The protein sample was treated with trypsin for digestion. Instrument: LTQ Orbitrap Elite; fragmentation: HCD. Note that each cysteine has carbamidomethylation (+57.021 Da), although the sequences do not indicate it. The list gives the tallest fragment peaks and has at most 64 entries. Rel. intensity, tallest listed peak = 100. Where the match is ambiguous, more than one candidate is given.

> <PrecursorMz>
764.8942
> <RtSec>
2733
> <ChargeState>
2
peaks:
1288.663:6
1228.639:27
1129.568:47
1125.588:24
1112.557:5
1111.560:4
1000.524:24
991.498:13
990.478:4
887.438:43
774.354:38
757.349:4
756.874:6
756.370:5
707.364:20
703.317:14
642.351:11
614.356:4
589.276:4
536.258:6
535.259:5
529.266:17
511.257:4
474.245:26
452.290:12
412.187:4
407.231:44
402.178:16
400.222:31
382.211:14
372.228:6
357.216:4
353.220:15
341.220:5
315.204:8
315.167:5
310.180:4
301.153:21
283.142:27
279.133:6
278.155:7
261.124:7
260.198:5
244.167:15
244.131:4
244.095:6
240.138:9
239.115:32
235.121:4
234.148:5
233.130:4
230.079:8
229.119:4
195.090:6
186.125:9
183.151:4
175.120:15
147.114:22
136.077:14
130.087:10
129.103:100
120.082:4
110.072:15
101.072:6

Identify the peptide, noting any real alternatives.
N[+0.9840]GKVEILANDQGNR [0.98]

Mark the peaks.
{"y1": 175.120, "y4": 474.245, "y5": 589.276, "y6": 703.317, "y7": 774.354, "y8": 887.438, "y9": 1000.524, "y10": 1129.568, "y11": 1228.639, "b3": 301.153, "b4": 400.222, "b5": 529.266, "b6": 642.351, "y10-H2O": 1111.560, "b3-H2O": 283.142, "b4-H2O": 382.211, "b5-H2O": 511.257, "a4": 372.228, "a6": 614.356, "int. GK": 186.125, "int. VE": 229.119, "int. ND": 230.079, "int. DQ": 244.095, "int. KVE": 357.216, "imm(Q)": 101.072, "y10-H2O M+1": 1112.557}

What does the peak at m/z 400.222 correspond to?
m/z: 400.222 | Ion: b4 | Description: the first 4 residues (NGKV), charge 1+

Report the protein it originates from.
Endoplasmic reticulum chaperone BIP (KAR2, A0A1D8PG96), residues 68 to 81.

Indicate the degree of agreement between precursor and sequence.
Against the calculated m/z of 764.8893, the error is +6.3 ppm.

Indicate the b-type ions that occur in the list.
b3, b4, b5 and b6.